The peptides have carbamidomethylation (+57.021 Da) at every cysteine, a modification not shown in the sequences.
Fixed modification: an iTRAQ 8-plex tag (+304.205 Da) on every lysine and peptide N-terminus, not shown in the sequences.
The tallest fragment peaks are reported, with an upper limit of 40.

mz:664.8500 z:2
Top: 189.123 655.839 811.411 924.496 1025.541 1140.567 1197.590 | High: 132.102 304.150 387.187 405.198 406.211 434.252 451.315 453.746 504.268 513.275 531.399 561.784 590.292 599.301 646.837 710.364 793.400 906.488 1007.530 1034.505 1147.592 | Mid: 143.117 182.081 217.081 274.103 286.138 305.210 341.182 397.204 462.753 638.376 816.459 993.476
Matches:
* EFQ[+0.9840]TLTDGI (0.98)
Modified residues: deamidation on Q3 | Formula: C52[13C]7H93N12[15N]O21 | Explained intensity: 63% | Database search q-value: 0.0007
What each peak is: 132.10 y1, 189.12 y2, 304.15 y3, 405.20 y4, 434.25 b1, 710.36 b3, 811.41 b4, 924.50 b5, 1025.54 b6, 1140.57 b7, 1197.59 b8, 286.14 y3-H2O, 387.19 y4-H2O, 793.40 b4-H2O, 906.49 b5-H2O, 1007.53 b6-H2O, 655.84 parent-H2O^2, 217.08 TD internal, 274.10 TDG internal, 305.21 intact tag

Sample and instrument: Material from Phaeodactylum tricornutum was analysed. Proteolytic enzyme: trypsin. Mass spectrometer used: LTQ Orbitrap Velos.